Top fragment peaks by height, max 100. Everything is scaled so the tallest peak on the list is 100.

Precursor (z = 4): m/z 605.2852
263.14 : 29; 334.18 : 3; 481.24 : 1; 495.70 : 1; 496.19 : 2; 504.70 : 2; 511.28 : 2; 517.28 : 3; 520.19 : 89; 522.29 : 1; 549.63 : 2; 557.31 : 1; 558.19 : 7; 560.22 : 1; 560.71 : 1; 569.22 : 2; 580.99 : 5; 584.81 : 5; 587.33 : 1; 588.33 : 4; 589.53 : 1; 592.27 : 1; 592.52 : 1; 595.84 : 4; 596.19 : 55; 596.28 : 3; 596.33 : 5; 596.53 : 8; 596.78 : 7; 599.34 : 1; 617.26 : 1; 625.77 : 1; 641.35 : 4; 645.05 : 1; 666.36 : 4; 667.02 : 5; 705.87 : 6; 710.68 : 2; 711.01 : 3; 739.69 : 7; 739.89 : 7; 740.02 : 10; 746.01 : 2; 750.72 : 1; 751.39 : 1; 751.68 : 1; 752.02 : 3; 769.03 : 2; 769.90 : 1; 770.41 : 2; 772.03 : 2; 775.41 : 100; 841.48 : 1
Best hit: NSSFHC(cam)FQEIVKNEGM(ox)KSLF, 0.90
Modified residues: carbamidomethylation on C6 and oxidation on M16
Elemental formula: C106H160N28O33S2
Theoretical neutral mass: 2417.1144 Da
Error: -1.1 ppm
Backbone bonds with an ion: 6 of 19
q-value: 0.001
Protein: ADP,ATP carrier protein (ABT, P27080)
Protein's organism: Chlamydomonas reinhardtii
Measured neutral mass: 2417.112 Da
Order taken from the database: N1-S2, F4-F7, V11-F20
Peak labels: 584.81: y(10)(2+), 641.35: y(11)(2+), 705.87: y(12)(2+), 769.90: y(13)(2+), 710.68: y(17)(3+), 739.69: y(18)(3+), 504.70: b(8)(2+), 569.22: b(9)(2+), 625.77: b(10)(2+), 495.70: b(8)-18(2+), 496.19: b(8)-17(2+), 560.22: b(9)-18(2+), 560.71: b(9)-17(2+), 617.26: b(10)-17(2+), 711.01: y(17)(3+) iso1, 740.02: y(18)(3+) iso1, 770.41: y(13)(2+) iso1

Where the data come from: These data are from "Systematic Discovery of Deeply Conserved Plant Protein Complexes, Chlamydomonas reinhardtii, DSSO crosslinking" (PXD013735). The sample is from Chlamydomonas reinhardtii. Sample details: run type: fraction series; strain: UTEX 90; material: whole-cell native extract; treatment: DSSO crosslinking (0.5 mM, 1 hour); extract: size exclusion chromatography fraction of native extract; fraction: SEC fraction 6. The protein sample was treated with chymotrypsin for digestion. These are CID spectra acquired on Orbitrap Fusion Lumos.